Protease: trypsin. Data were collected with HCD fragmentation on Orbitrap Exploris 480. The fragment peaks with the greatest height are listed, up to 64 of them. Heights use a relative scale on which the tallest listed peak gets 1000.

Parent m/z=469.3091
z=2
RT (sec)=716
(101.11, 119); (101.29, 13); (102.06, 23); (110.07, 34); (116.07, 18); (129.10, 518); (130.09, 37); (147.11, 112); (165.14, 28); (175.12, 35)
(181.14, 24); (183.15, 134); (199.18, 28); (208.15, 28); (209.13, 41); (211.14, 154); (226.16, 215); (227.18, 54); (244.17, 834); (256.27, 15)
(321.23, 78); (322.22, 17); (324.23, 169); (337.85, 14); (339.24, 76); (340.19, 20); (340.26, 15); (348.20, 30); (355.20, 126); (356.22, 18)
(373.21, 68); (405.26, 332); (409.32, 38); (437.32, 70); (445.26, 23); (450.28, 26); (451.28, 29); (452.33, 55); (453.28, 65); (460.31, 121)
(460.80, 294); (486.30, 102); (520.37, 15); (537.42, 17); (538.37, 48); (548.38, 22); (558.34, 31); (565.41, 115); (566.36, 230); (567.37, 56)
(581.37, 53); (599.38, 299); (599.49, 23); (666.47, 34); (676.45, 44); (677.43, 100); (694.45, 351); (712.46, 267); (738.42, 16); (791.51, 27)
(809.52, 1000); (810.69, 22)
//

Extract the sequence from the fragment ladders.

Precursor neutral mass is 936.604 Da (m/z 469.3091, charge state 2+).

y series, C-terminal end first, starting from the mass of water plus a proton (19.018):
y1 147.11: +128.09 = K
y2 244.17: +97.06 = P
y3 373.21: +129.04 = E
y4 486.30: +113.09 = L/I
y5 599.38: +113.08 = L/I
y6 712.46: +113.08 = L/I
y7 809.52: +97.06 = P
Beyond the last y ion, up to the whole peptide (MH+): 128.09 = K

b ions read from the N-terminal end; the starting point is a proton (1.007):
b2 226.16: +225.15 = tentatively K + P, order unknown
b3 339.24: +113.08 = L/I
b4 452.33: +113.09 = L/I
b5 565.41: +113.08 = L/I
b6 694.45: +129.04 = E
b7 791.51: +97.06 = P
Last b ion to whole peptide (MH+, less water): 128.09 = K

KPILIEPK is the matched peptide, and its calculated mass is 936.601 Da. Note that the steps do not separate L from I.

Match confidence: very strong
Explained peaks:
a1: 101.11
immonium E: 102.06
y1-H2O: 129.10
y1-NH3: 130.09
y1: 147.11
internal PI-CO: 183.15
internal IL-CO: 199.18
b2-H2O: 208.15
b2-NH3: 209.13
internal PI: 211.14
b2: 226.16
internal IL: 227.18
y2: 244.17
b3-H2O: 321.23
b3-NH3: 322.22
internal PIL: 324.23
b3: 339.24
internal IEP: 340.19
internal ILI: 340.26
y3-H2O: 355.20
internal LIE: 356.22
y3: 373.21
y7 2+: 405.26
internal PILI: 437.32
b4: 452.33
p-H2O 2+: 460.31
p-NH3 2+: 460.80
y4: 486.30
b5-NH3: 548.38
b5: 565.41
internal PILIE: 566.36
y5-H2O: 581.37
y5: 599.38
b6-H2O: 676.45
b6-NH3: 677.43
b6: 694.45
y6: 712.46
b7: 791.51
y7: 809.52